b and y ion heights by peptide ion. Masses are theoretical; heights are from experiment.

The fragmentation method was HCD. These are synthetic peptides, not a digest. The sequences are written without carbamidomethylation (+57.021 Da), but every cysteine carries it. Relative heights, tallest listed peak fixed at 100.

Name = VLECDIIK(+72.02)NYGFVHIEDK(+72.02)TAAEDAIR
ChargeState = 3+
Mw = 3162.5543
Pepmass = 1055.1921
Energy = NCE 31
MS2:
175.119 = 43 (y1)
213.160 = 54 (b2)
288.203 = 1 (y2)
342.202 = 16 (b3)
359.240 = 2 (y3)
474.267 = 14 (y4)
502.233 = 2 (b4)
674.347 = 16 (y6)
762.874 = 3 (b12++)
770.884 = 7 (y13++)
820.418 = 11 (y14++)
846.432 = 15 (y8)
893.952 = 7 (y15++)
922.463 = 41 (y16++)
1003.995 = 24 (y17++)
1061.016 = 33 (y18++)
1161.074 = 35 (y19++)
1161.575 = 100 (y10)
1217.616 = 8 (y20++)
1274.158 = 3 (y21++)
1290.617 = 5 (y11)
1331.672 = 4 (y22++)
1532.750 = 5 (y25++)
1540.760 = 16 (y13)
1639.829 = 6 (y14)

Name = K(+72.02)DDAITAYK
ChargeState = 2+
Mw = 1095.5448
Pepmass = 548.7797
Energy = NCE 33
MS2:
147.113 = 54 (y1)
310.176 = 53 (y2)
316.150 = 38 (b2)
381.213 = 38 (y3)
431.177 = 41 (b3)
482.261 = 69 (y4)
502.214 = 27 (b4)
595.345 = 22 (y5)
615.298 = 6 (b5)
666.382 = 28 (y6)
716.346 = 3 (b6)
781.409 = 83 (y7)
787.383 = 14 (b7)
896.436 = 100 (y8)
950.447 = 2 (b8)

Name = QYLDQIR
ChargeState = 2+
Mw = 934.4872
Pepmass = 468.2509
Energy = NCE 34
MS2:
175.119 = 49 (y1)
288.203 = 19 (y2)
292.129 = 4 (b2)
416.262 = 58 (y3)
520.240 = 2 (b4)
531.289 = 90 (y4)
644.373 = 100 (y5)
807.436 = 18 (y6)

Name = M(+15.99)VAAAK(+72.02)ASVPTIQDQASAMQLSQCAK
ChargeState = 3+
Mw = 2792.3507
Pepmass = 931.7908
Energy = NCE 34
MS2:
147.113 = 55 (y1)
247.111 = 47 (b2)
318.148 = 50 (b3)
389.185 = 47 (b4)
460.222 = 49 (b5)
660.339 = 100 (b6)
731.376 = 57 (b7)
800.406 = 48 (b15++)
818.408 = 35 (b8)
917.476 = 40 (b9)

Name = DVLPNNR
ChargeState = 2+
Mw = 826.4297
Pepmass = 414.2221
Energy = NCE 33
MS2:
175.119 = 11 (y1)
215.103 = 28 (b2)
250.632 = 17 (y4++)
289.162 = 3 (y2)
307.174 = 2 (y5++)
328.187 = 1 (b3)
403.205 = 10 (y3)
500.258 = 100 (y4)
613.342 = 30 (y5)

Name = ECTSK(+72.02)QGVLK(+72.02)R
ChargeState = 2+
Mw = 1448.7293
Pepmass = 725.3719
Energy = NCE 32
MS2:
175.119 = 80 (y1)
339.642 = 5 (b5++)
375.235 = 42 (y2)
488.319 = 48 (y3)
587.388 = 8 (y4)
644.409 = 100 (y5)
772.468 = 61 (y6)
972.584 = 21 (y7)
1059.616 = 19 (y8)
1075.509 = 7 (b9)
1160.663 = 17 (y9)

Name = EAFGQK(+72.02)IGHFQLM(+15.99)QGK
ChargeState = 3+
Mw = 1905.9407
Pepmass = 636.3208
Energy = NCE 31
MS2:
147.113 = 92 (y1)
201.087 = 85 (b2)
204.134 = 42 (y2)
332.193 = 35 (y3)
479.228 = 80 (y4)
502.753 = 27 (y8++)
531.263 = 51 (y9++)
533.235 = 9 (b5)
587.805 = 42 (y10++)
592.312 = 55 (y5)
658.325 = 6 (b11++)
687.864 = 100 (y11++)
720.371 = 42 (y6)
780.404 = 60 (y13++)
788.385 = 4 (b13++)
846.436 = 19 (b7)
853.938 = 30 (y14++)
867.439 = 27 (y7)
889.456 = 7 (y15++)
903.457 = 2 (b8)
1061.520 = 26 (y9)
1174.604 = 21 (y10)
1575.762 = 3 (b13)

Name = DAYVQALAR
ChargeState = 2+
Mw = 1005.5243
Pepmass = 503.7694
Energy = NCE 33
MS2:
175.119 = 39 (y1)
187.071 = 20 (b2)
246.156 = 9 (y2)
279.672 = 2 (y5++)
329.206 = 1 (y6++)
350.135 = 26 (b3)
359.240 = 9 (y3)
430.277 = 40 (y4)
449.203 = 2 (b4)
558.336 = 100 (y5)
657.404 = 82 (y6)
820.468 = 33 (y7)